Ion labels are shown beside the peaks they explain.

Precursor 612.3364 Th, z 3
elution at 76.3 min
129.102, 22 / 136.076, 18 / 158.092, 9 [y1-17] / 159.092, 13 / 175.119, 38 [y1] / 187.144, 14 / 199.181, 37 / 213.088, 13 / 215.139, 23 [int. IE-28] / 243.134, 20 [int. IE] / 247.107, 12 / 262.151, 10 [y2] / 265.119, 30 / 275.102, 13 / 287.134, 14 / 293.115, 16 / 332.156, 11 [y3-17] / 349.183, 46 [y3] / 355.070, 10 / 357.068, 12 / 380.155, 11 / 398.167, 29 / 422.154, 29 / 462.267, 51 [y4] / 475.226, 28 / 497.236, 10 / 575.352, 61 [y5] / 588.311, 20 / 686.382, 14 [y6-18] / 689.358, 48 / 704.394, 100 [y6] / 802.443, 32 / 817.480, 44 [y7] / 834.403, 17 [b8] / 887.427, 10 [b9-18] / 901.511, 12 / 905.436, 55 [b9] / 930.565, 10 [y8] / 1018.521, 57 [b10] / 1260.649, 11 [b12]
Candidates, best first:
#1 KFVGTDEGALIEILSSR	99%
Modified residues: none | Molecular formula: C81H135N21O27 | Matched intensity: 57% | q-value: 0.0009 | Precursor neutral mass: 1833.987 Da | Specificity: one end was not made by the enzyme | Stretches of unproven order: K1-G8

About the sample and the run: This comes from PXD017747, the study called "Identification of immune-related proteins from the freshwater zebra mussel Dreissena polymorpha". Organism(s): Dreissena polymorpha. The sample was digested using trypsin. The instrument used was Q Exactive HF.